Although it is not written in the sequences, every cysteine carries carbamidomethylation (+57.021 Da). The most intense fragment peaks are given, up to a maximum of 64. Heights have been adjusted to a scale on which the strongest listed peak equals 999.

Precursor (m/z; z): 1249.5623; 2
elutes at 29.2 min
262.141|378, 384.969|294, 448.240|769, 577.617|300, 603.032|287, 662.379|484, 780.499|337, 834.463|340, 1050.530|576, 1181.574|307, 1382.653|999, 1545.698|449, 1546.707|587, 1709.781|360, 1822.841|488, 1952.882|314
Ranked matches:
- LMSSQENYYSNMSETATLSVDK (confidence 90%)
Mods: none; Share of listed intensity explained: 74%; Bonds covered: 9 of 21
Fragment matches:
262.141 → y2 +DK
448.240 → y4 +SV
662.379 → y6 +TL
834.463 → y8 +TA
1050.530 → y10 +SE
1181.574 → y11 +M
1382.653 → y13 +SN
1545.698 → y14 +Y
1822.841 → y16 +NY
1546.707 → y14 iso1

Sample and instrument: Recorded for this sample: organism: Plasmodium falciparum; strain: NF54; extract: streptavidin pull-down of biotinylated proteins; method: nanoLC-MS/MS Orbitrap Exploris 480 DDA positive mode. Proteins were proteolysed with trypsin. Frag. method: HCD.